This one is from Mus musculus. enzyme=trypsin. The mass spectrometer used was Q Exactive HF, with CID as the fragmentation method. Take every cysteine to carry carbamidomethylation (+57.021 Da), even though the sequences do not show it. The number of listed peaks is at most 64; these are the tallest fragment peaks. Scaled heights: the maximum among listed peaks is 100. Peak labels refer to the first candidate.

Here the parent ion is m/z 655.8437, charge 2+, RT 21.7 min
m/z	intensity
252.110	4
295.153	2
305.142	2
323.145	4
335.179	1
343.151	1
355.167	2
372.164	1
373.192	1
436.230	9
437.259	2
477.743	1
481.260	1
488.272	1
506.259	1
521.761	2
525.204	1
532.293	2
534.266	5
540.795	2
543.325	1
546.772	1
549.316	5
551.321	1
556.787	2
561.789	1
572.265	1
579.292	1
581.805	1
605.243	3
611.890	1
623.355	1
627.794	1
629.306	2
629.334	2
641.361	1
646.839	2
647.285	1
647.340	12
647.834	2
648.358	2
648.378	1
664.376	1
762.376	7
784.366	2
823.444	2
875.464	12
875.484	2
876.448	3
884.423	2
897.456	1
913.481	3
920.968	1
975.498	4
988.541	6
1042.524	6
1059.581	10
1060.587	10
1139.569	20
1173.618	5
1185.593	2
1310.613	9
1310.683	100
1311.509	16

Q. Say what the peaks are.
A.
| m/z | ion |
|---|---|
| 534.266 | y5 |
| 647.340 | y6 +I |
| 762.376 | y7 +D |
| 875.464 | y8 +L |
| 988.541 | y9 +L |
| 1059.581 | y10 +A |
| 1173.618 | y11 +N |
| 252.110 | b2 +HN |
| 323.145 | b3 +A |
| 436.230 | b4 +L |
| 549.316 | b5 +L |
| 629.334 | y6-18 |
| 532.293 | b5-17 |
| 975.498 | b9-17 |
| 295.153 | a3 |
| 646.839 | parent-18(2+) |
| 1310.683 | parent |
| 1060.587 | y10 isotope |

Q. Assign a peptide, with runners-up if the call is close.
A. HNALLDIQSSGR, 99%

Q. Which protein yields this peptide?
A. Eukaryotic translation initiation factor 3 subunit C (Eif3c, Q8R1B4), residues 628 to 639.

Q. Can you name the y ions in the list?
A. y5, y6, y7, y8, y9, y10 and y11.

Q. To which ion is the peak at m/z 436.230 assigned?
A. m/z 436.230 is due to b4, that is, the first 4 residues (HNAL), charge 1+.